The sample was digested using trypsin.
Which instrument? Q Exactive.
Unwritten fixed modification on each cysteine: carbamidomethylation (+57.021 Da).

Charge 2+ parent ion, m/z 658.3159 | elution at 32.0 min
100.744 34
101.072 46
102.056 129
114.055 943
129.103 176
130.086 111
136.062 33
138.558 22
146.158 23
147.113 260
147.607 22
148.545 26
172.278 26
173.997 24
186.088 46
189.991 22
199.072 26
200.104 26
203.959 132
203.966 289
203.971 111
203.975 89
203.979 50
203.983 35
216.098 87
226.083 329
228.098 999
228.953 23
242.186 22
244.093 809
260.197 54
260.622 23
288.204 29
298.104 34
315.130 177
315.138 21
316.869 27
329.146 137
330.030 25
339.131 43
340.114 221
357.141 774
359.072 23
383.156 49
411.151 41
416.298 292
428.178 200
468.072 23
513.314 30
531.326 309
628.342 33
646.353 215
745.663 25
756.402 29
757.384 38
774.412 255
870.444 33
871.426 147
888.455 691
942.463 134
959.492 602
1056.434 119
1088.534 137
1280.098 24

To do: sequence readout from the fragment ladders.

Precursor m/z = 658.3159, charge = 2+, neutral mass = 1314.617 Da.

y series | from C-terminus | start H2O + H+ (19.018):
y1 147.113: +128.095 = K
y2 260.197: +113.084 = L/I
y3 416.298: +156.101 = R
y4 531.326: +115.028 = D
y5 646.353: +115.027 = D
y6 774.412: +128.059 = Q
y7 888.455: +114.043 = N
y8 959.492: +71.037 = A
y9 1088.534: +129.042 = E
Final y -> MH+: 227.09 = a gap of unknown composition

Beginning at a proton (1.007), read the b ions from the N-terminus:
b1 114.055: +113.048 = A with the terminal +42.01
b2 228.098: +114.043 = N
b3 357.141: +129.043 = E
b4 428.178: +71.037 = A
b ion 1056.434: +628.256 = a gap of unknown composition
From: last b ion; to: whole peptide (MH+ - H2O); difference: 241.18 = possibly K + L/I (order not shown)

The match is [Acetyl]-ANEANQDDRLK (calculated mass 1314.616 Da). These steps cannot tell L from I.

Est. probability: 0.99
Assigned peaks: 228.098 b2 | 114.055 b1 | 244.093 int NE | 357.141 b3 | 888.455 y7 | 959.492 y8 | 226.083 int NE-H2O | 531.326 y4 | 416.298 y3 | 147.113 y1 | 774.412 y6 | 340.114 b3-NH3 | 646.353 y5 | 428.178 b4 | 315.130 int NEA | 129.103 y1-H2O | 871.426 y7-NH3 | 329.146 a3 | 1088.534 y9 | 942.463 y8-NH3 | 102.056 imm(E) | 1056.434 b9 | 130.086 y1-NH3 | 216.098 int NE-CO | 260.197 y2 | 186.088 int AN | 101.072 imm(Q) | 339.131 b3-H2O | 411.151 b4-NH3 | 757.384 y6-NH3 | 870.444 y7-H2O | 628.342 y5-H2O | 513.314 y4-H2O | 756.402 y6-H2O | 200.104 a2 | 242.186 y2-H2O